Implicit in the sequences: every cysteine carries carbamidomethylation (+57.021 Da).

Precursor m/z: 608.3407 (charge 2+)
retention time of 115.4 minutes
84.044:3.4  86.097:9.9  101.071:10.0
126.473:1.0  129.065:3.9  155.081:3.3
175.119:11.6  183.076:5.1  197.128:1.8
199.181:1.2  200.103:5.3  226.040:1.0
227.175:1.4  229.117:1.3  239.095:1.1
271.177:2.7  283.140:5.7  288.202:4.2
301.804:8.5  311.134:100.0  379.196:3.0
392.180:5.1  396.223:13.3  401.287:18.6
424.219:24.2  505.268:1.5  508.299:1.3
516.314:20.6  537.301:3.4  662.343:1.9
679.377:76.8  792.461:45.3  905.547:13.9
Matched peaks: 679.377 y5, 792.461 y6, 905.547 y7, 311.134 b2, 424.219 b3, 537.301 b4, 662.343 y5-NH3, 283.140 a2, 396.223 a3, 199.181 internal LI-CO, 227.175 internal LI, 84.044 immonium Q-NH3, 86.097 immonium L/I, 101.071 immonium Q
Assignment: FYLIQQYLK (85%)
Modifications: none
Formula: C61H90N12O14
Monoisotopic mass: 1214.6699 Da
Error: -2.5 ppm
Organism: Sordaria macrospora

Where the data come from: Taxon: Sordaria macrospora. Recorded for this sample: strain: R19027 (wild type); genotype: wild type; genome: PRJNA391581; material: mycelium; time: 7 days; medium: BMM liquid medium; method: trypsin digestion, pH 8. The proteins were cleaved with trypsin.